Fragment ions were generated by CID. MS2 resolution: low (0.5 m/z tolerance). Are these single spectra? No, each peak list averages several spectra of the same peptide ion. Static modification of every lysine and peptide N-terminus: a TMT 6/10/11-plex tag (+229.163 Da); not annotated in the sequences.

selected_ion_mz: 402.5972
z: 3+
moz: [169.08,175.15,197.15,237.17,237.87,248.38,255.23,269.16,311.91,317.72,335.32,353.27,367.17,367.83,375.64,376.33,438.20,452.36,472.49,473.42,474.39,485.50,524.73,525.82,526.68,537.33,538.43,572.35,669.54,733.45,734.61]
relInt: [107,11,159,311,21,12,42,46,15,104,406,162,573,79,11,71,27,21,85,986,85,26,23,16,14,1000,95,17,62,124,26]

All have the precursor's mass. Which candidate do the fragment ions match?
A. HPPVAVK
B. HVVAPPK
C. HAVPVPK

Select C (HAVPVPK). For the b and y ions, the match counts are 3 for A, 5 for B and 12 for C.

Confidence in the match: 99%
Fragment matches: 237.17 [y2(2+)] | 269.16 [b3(2+)] | 317.72 [b4(2+)] | 335.32 [y4(2+)] | 367.17 [b1 or b5(2+)] | 376.33 [y1] | 438.20 [b2] | 473.42 [y2] | 474.39 [y2 13C] | 537.33 [b3] | 538.43 [b3 13C] | 572.35 [y3] | 669.54 [y4] | 733.45 [b5] | 734.61 [b5 13C]